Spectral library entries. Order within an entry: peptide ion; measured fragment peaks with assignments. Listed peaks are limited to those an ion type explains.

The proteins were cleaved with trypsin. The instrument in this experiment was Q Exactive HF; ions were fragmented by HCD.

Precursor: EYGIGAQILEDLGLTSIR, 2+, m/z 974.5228
- (136.076,29) <Imm-Y>
- (143.118,25) <internal GI-CO>
- (171.113,13) <internal GI>
- (175.119,27) <y(1)>
- (228.135,16) <internal GIG>
- (242.150,12) <internal QI>
- (257.126,16) <internal GAQ>
- (265.119,22) <a(2)>
- (275.103,46) <b(2)-H2O>
- (293.114,12) <b(2)>
- (299.173,10) <internal GIGA>
- (332.124,13) <b(3)-H2O>
- (350.135,35) <b(3)>
- (370.209,11) <internal IGAQ>
- (375.238,11) <y(3)>
- (445.207,12) <b(4)-H2O>
- (476.286,16) <y(4)>
- (502.230,23) <b(5)-H2O>
- (573.268,14) <b(6)-H2O>
- (646.391,32) <y(6)>
- (759.475,45) <y(7)>
- (874.503,30) <y(8)>
- (1003.543,55) <y(9)>
- (1116.627,100) <y(10)>
- (1229.713,57) <y(11)>
- (1340.743,16) <y(12)-NH3>
- (1357.770,35) <y(12)>
- (1428.811,21) <y(13)>
- (1485.831,78) <y(14)>
Confidence in the match: 99%

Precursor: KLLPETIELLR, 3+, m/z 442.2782
- (158.092,9) <y(1)-NH3>
- (175.119,62) <y(1)>
- (187.144,19) <internal TI-CO>
- (197.129,10) <internal TI-H2O>
- (199.108,8) <internal PE-CO>
- (199.181,22) <internal LL-CO>
- (215.139,18) <internal TI>
- (227.103,14) <internal PE>
- (227.175,10) <internal LL>
- (243.134,14) <internal IE>
- (271.177,15) <y(2)-NH3>
- (288.203,22) <y(2)>
- (310.140,9) <internal PET-H2O>
- (328.150,15) <internal PET>
- (337.260,10) <b(3)-H2O>
- (355.271,24) <b(3)>
- (401.287,40) <y(3)>
- (452.325,8) <b(4)>
- (512.323,12) <y(4)-H2O>
- (530.330,100) <y(4)>
- (581.366,16) <b(5)>
- (643.414,23) <y(5)>
- (664.403,15) <b(6)-H2O>
- (682.414,21) <b(6)>
- (744.461,12) <y(6)>
Confidence in the match: 99%

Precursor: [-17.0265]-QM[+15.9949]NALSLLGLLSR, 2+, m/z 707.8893
- (143.118,15) <internal LG-CO>
- (157.134,19) <internal AL-CO>
- (158.092,15) <y(1)-NH3>
- (171.113,21) <internal LG>
- (175.119,39) <y(1)>
- (185.129,13) <internal AL>
- (195.076,13) <b(2)-CH4SO>
- (199.181,19) <internal LL-CO>
- (201.124,18) <internal LS>
- (227.176,14) <internal LL>
- (259.074,20) <b(2)>
- (262.152,15) <y(2)>
- (373.118,100) <b(3)>
- (375.238,15) <y(3)>
- (416.159,21) <a(4)>
- (444.155,91) <b(4)>
- (545.342,46) <y(5)>
- (658.428,34) <y(6)>
- (771.512,24) <y(7)>
- (858.542,80) <y(8)>
- (971.624,36) <y(9)>
Confidence in the match: 99%

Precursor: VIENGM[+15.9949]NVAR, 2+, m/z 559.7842
- (175.119,11) <y(1)>
- (185.165,100) <a(2)>
- (213.160,26) <b(2)>
- (215.139,6) <internal IE-CO>
- (243.135,6) <internal IE>
- (246.156,11) <y(2)>
- (345.224,3) <y(3)>
- (459.268,3) <y(4)>
- (599.325,5) <y(6)-CH4SO>
- (713.366,13) <y(7)-CH4SO>
- (777.367,12) <y(7)>
- (842.410,29) <y(8)-CH4SO>
- (888.395,2) <y(8)-H2O>
- (906.407,20) <y(8)>
- (955.498,3) <y(9)-CH4SO>
Confidence in the match: 99%